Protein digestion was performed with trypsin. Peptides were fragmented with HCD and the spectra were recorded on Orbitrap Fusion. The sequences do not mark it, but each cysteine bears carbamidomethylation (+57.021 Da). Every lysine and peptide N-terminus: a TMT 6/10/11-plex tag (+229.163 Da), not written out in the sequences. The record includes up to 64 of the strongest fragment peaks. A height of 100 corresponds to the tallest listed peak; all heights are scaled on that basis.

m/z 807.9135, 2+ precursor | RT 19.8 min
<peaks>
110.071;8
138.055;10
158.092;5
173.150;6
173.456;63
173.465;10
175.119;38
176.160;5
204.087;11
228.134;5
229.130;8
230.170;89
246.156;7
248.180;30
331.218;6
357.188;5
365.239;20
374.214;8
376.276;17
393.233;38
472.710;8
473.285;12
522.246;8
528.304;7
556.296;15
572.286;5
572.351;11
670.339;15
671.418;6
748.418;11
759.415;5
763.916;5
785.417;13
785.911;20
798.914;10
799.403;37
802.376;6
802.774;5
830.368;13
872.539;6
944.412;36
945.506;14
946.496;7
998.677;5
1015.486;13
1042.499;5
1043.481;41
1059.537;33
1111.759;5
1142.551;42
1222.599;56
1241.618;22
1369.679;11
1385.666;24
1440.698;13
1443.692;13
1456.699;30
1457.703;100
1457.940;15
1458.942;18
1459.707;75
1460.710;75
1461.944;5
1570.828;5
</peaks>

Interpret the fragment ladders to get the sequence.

A neutral mass of 1613.812 Da follows from the precursor at m/z 807.9135 with charge 2+.

y ladder (C-terminus first), start = water + proton (19.018):
y1 175.119: +156.101 = R
y2 246.156: +71.037 = A
y3 374.214: +128.058 = Q
y4 473.285: +99.071 = V
y5 572.351: +99.066 = V
y6 671.418: +99.067 = V
y ion 1059.537: +388.119 = a gap (residues unknown)
y ion 1222.599: +163.062 = Y
Beyond the last y ion, up to the whole peptide (MH+): 392.22 = Y with the terminal +229.16

Stepping through the b ions from the N-terminus, beginning from a proton (1.007):
b1 393.233: +392.226 = Y with the terminal +229.16
b2 556.296: +163.063 = Y
b3 670.339: +114.043 = N
b4 830.368: +160.029 = C(+57.02)
b5 944.412: +114.044 = N
b6 1043.481: +99.069 = V
b7 1142.551: +99.070 = V
b8 1241.618: +99.067 = V
b9 1369.679: +128.061 = Q
Difference between MH+ less water and the last b ion: 227.13 = a gap consistent with A + R, or L/I + N, or Q + V

The peptide matched here is YYNCNVVVQAR; its mass is calculated as 1613.819 Da.

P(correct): 99%
Assignments: y1+ at 175.119, y2+ at 246.156, y3+ at 374.214, y4+ at 473.285, y5+ at 572.351, y6+ at 671.418, y9+ at 1059.537, y10+ at 1222.599, b1+ at 393.233, b2+ at 556.296, b3+ at 670.339, b4+ at 830.368, b5+ at 944.412, b6+ at 1043.481, b7+ at 1142.551, b8+ at 1241.618, b9+ at 1369.679, y1-NH3+ at 158.092, y2-NH3+ at 229.130, y3-NH3+ at 357.188, a1+ at 365.239, a2+ at 528.304, a4+ at 802.376, a6+ at 1015.486, prec-H2O++ at 798.914, prec-NH3++ at 799.403, int VQ at 228.134, intact tag at 230.170